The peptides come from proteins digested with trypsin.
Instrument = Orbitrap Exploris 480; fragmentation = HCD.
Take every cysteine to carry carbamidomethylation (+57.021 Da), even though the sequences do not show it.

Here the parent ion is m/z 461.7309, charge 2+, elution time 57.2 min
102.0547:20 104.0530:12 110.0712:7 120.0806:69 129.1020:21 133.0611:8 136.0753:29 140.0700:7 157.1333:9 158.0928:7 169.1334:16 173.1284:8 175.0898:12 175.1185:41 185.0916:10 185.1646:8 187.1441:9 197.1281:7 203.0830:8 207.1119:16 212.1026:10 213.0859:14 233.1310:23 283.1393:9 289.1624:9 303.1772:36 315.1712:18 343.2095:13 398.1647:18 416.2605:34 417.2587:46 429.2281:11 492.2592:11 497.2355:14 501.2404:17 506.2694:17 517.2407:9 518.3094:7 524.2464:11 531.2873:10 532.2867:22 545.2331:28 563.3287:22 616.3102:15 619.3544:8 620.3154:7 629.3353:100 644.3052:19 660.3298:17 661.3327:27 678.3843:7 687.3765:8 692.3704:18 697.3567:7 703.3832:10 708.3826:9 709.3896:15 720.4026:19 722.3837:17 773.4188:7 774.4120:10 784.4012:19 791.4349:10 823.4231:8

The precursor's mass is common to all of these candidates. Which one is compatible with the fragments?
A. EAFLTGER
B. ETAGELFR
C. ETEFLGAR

Chosen: C (ETEFLGAR).

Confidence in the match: strong, 90%
Interpreted peaks: 120.0806 immonium F; 175.1185 y1; 303.1772 y3; 416.2605 y4; 563.3287 y5; 102.0547 a1; 692.3704 y6; 213.0859 b2-H2O; 158.0928 y1-NH3
Another precursor seems to contribute: VPNADFIPDNRK/3 at m/z 462.58, with 197.1281 b2; 417.2587 y3; 497.2355 b5; 629.3353 y5; 644.3052 b6